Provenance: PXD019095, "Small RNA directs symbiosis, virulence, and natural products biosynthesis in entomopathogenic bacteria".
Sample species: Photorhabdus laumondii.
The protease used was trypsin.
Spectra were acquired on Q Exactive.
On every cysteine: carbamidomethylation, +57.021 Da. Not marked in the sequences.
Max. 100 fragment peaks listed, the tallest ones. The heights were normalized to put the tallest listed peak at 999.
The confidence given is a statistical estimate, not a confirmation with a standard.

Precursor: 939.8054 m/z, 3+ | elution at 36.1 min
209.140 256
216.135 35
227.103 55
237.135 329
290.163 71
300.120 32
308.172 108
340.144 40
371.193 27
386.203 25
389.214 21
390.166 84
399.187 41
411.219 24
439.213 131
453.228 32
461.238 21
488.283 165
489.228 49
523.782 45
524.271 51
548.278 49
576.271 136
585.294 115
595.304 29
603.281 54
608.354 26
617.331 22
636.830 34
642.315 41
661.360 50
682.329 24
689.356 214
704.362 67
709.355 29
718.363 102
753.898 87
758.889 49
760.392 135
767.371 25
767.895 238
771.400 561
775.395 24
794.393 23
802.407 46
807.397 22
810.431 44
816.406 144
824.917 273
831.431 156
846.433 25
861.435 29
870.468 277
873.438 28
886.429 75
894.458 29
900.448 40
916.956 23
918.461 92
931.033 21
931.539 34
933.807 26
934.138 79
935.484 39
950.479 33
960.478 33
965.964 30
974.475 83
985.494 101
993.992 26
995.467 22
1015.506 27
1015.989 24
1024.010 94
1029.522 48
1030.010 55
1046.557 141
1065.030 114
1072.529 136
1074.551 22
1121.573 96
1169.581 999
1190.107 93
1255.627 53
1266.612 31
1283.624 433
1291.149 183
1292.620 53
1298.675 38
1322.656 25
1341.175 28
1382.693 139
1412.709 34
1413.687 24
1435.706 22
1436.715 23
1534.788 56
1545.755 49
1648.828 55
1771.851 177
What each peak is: y3 +VDR at 389.214 | y4 +V at 488.283 | y7 +PAD at 771.400 | y7++ at 386.203 | y8 +V at 870.468 | y9 +D at 985.494 | y10 +S at 1072.529 | y11 +P at 1169.581 | y11++ at 585.294 | y12 +N at 1283.624 | y12++ at 642.315 | y13 +V at 1382.693 | y14 +Y at 1545.755 | y16 +PE at 1771.851 | y16++ at 886.429 | y17++ +K at 950.479 | y18++ +S at 993.992 | y20++ +AA at 1065.030 | y21++ +I at 1121.573 | y22++ +H at 1190.107 | y23++ +M at 1255.627 | y24++ +A at 1291.149 | b2 +HV at 237.135 | b3 +A at 308.172 | b4 +M at 439.213 | b5 +H at 576.271 | b6 +I at 689.356 | b7 +A at 760.392 | b8 +A at 831.431 | b9 +S at 918.461 | b10 +K at 1046.557 | b10++ at 523.782 | b12++ +PE at 636.830 | b13 +Y at 1435.706 | b13++ at 718.363 | b14 +V at 1534.788 | b14++ at 767.895 | b15 +N at 1648.828 | b15++ at 824.917 | b16++ +P at 873.438 | b17++ +S at 916.956 | b18++ +D at 974.475 | b19++ +V at 1024.010 | b3-H2O at 290.163 | b9-H2O at 900.448 | b13-H2O++ at 709.355 | b14-H2O++ at 758.889 | b15-NH3++ at 816.406 | b18-NH3++ at 965.964 | a2 at 209.140 | a4 at 411.219 | a5 at 548.278 | a6 at 661.360 | prec-H2O+++ at 933.807 | prec-NH3+++ at 934.138 | int SK at 216.135 | int PE at 227.103 | int PSD at 300.120 | int AMH at 340.144 | int PEY at 390.166 | int PSDV at 399.187 | int AMHI at 453.228 | int PEYV at 489.228 | int PEYVN at 603.281 | b13 M+1 at 1436.715
Top hit: HVAMHIAASKPEYVNPSDVPADVVDR (very high, 99%)
Mods: none
Formula: C123H193N35O39S
Error: +1.0 ppm
Bonds covered: 19 of 25
Source protein: Elongation factor Ts (tsf, Q7N8P6)
Residues: 170-195
Protein's organism: Photorhabdus laumondii
Observed mass: 2816.394 Da
Order not fixed by the main ion series: H1-V2, P11-E12, P20-D22, V24-R26